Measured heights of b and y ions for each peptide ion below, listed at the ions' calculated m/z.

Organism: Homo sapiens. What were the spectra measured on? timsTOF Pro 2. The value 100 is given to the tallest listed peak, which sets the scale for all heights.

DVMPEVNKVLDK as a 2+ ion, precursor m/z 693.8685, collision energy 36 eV
1. 215.103 12% [b2]
2. 262.140 100% [y2]
3. 346.143 44% [b3]
4. 375.224 23% [y3]
5. 474.292 12% [y4]
6. 572.238 97% [b5]
7. 602.387 28% [y5]
8. 671.307 11% [b6]
9. 716.430 40% [y6]
10. 815.499 79% [y7]
11. 944.541 24% [y8]
12. 1012.513 28% [b9]
13. 1041.594 57% [y9]
14. 1125.597 27% [b10]
15. 1172.634 26% [y10]
16. 1240.624 23% [b11]

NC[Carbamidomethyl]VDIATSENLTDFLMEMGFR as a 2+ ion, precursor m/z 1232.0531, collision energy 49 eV
1. 275.081 48% [b2]
2. 322.187 100% [y2]
3. 374.149 75% [b3]
4. 379.209 27% [y3]
5. 489.176 57% [b4]
6. 510.249 25% [y4]
7. 602.260 22% [b5]
8. 639.292 83% [y5]
9. 673.297 67% [b6]
10. 770.332 32% [y6]
11. 774.345 32% [b7]
12. 883.416 20% [y7]
13. 1030.485 11% [y8]
14. 1145.512 53% [y9]
15. 1217.547 25% [b11]
16. 1246.559 10% [y10]
17. 1473.687 13% [y12]
18. 1602.729 26% [y13]

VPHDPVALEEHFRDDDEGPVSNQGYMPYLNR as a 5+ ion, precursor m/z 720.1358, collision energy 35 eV
1. 289.162 21% [y2]
2. 323.171 2% [b6^2+]
3. 331.685 6% [y5^2+]
4. 334.187 5% [b3]
5. 402.246 10% [y3]
6. 415.232 13% [b8^2+]
7. 449.214 9% [b4]
8. 565.309 39% [y4]
9. 612.804 6% [b11^2+]
10. 628.298 24% [y10^2+]
11. 645.336 6% [b6]
12. 662.362 100% [y5]
13. 686.338 9% [b12^2+]
14. 716.373 6% [b7]
15. 721.348 9% [y12^2+]
16. 793.403 19% [y6]
17. 821.902 11% [b14^2+]
18. 829.457 17% [b8]
19. 879.416 5% [b15^2+]
20. 936.929 2% [b16^2+]
21. 956.466 10% [y7]
22. 1001.451 8% [b17^2+]
23. 1013.487 16% [y8]
24. 1029.961 6% [b18^2+]
25. 1078.488 11% [b19^2+]
26. 1087.542 6% [b10]
27. 1113.498 5% [y19^2+]
28. 1128.022 15% [b20^2+]
29. 1171.538 5% [b21^2+]
30. 1228.559 10% [b22^2+]
31. 1321.099 12% [b24^2+]

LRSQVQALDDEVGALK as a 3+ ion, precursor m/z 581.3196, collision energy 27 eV
1. 356.709 42% [b6^2+]
2. 357.224 55% [b3]
3. 388.255 81% [y4]
4. 392.227 100% [b7^2+]
5. 480.256 30% [y9^2+]
6. 485.283 75% [b4]
7. 487.324 19% [y5]
8. 579.804 24% [y11^2+]
9. 584.352 48% [b5]
10. 616.366 31% [y6]
11. 628.318 55% [b11^2+]
12. 712.410 86% [b6]
13. 731.393 9% [y7]
14. 783.447 54% [b7]
15. 814.934 50% [y15^2+]
16. 846.420 63% [y8]
17. 896.531 17% [b8]
18. 959.504 78% [y9]
19. 1030.542 45% [y10]
20. 1158.600 9% [y11]

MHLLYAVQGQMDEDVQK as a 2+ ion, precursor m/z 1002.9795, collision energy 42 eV
1. 269.107 21% [b2]
2. 374.240 26% [y3]
3. 382.191 10% [b3]
4. 489.267 38% [y4]
5. 495.275 88% [b4]
6. 658.338 52% [b5]
7. 729.375 53% [b6]
8. 733.336 52% [y6]
9. 828.444 54% [b7]
10. 864.377 80% [y7]
11. 956.502 49% [b8]
12. 1013.524 43% [b9]
13. 1049.457 10% [y9]
14. 1141.582 100% [b10]
15. 1177.515 62% [y10]
16. 1272.623 10% [b11]
17. 1276.584 29% [y11]
18. 1347.621 38% [y12]
19. 1510.684 11% [y13]
20. 1623.768 11% [y14]
21. 1631.719 25% [b14]

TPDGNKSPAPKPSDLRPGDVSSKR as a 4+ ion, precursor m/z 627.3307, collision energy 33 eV
1. 390.246 11% [y3]
2. 399.193 22% [b8^2+]
3. 434.712 20% [b9^2+]
4. 477.278 6% [y4]
5. 485.199 30% [b5]
6. 557.820 98% [y10^2+]
7. 576.346 65% [y5]
8. 595.812 24% [b12^2+]
9. 615.333 18% [y11^2+]
10. 658.849 18% [y12^2+]
11. 696.841 27% [b14^2+]
12. 700.326 5% [b7]
13. 707.376 100% [y13^2+]
14. 771.423 5% [y14^2+]
15. 797.379 19% [b8]
16. 819.950 11% [y15^2+]
17. 845.448 26% [y8]
18. 855.468 16% [y16^2+]
19. 868.416 28% [b9]
20. 903.995 31% [y17^2+]
21. 908.471 6% [b18^2+]
22. 947.511 38% [y18^2+]
23. 1011.558 14% [y19^2+]